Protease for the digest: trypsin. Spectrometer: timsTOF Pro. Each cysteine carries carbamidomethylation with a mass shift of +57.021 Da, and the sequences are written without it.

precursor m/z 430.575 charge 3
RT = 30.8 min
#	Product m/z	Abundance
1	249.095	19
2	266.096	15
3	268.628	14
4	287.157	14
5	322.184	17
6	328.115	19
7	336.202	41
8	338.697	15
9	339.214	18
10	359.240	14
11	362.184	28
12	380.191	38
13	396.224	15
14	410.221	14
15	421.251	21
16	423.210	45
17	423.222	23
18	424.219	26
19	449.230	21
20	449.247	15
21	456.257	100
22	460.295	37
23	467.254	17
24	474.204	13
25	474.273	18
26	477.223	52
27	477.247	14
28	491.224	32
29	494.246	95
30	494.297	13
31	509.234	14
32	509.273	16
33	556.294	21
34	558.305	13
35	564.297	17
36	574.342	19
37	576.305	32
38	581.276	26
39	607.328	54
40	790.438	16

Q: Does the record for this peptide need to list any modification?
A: No reportable modification.

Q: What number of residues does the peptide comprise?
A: 11 residues in total.

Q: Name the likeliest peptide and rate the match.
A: WVHAILNPPSR 95%

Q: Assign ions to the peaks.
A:
456.257  y4
423.210  b3
494.246  b4
607.328  b5
558.305  b10++
322.184  int HAI
421.251  int VHAI

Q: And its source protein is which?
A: DUF3052 domain-containing protein (CCNA_02657, A0A0H3CB58), residues 71 to 81.

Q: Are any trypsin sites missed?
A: None present.

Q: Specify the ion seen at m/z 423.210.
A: The annotation at m/z 423.210 is b3, which stands for the first 3 residues (WVH), charge 1+.